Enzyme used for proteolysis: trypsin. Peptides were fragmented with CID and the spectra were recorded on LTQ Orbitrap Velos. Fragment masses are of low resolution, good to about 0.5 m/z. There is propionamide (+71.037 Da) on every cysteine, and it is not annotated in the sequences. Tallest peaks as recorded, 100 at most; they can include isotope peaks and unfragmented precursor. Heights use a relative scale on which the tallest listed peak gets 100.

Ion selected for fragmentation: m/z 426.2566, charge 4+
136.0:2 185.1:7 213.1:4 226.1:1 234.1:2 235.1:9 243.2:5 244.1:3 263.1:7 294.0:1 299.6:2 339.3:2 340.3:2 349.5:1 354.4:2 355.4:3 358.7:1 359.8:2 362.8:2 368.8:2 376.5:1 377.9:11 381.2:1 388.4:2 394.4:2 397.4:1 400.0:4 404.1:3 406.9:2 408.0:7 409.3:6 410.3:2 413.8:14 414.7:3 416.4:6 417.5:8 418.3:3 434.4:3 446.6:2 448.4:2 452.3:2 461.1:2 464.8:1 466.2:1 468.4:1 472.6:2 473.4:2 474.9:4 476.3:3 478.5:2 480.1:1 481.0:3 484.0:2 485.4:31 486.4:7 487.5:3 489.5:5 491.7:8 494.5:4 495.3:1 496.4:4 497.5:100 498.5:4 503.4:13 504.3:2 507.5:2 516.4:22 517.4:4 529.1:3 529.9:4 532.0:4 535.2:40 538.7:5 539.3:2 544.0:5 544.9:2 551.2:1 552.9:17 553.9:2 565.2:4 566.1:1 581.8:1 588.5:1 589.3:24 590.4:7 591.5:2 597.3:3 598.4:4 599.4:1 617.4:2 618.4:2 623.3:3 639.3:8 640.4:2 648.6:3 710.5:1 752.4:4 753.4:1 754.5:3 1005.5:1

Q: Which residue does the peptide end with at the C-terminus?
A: Lysine (K).

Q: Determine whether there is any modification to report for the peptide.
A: Negative.

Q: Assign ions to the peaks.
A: 485.4 (y4), 598.4 (y5 +L), 754.5 (y7 +GV), 377.9 (y7^2), 434.4 (y8^2 +L), 648.6 (y12^2), 497.5 (y14^3 +GH), 535.2 (y15^3 +I), 213.1 (b2 +VI), 474.9 (b9^2), 503.4 (b10^2 +G), 552.9 (b11^2 +V), 639.3 (y12-H2O^2), 185.1 (a2), 486.4 (y4 13C), 599.4 (y5 13C)

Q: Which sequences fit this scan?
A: VIGHDGQQLGVLPIKK [99%]

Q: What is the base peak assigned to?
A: The annotation at m/z 497.5 is y14^3, which stands for the last 14 residues (GHDGQQLGVLPIKK), charge 3+.

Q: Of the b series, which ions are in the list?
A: b2, b9, b10 and b11.

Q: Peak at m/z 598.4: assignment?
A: Ion: y5. m/z: 598.4. Corresponds to the last 5 residues (LPIKK), charge 1+.

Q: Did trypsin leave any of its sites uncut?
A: Uncut after K15; total 1.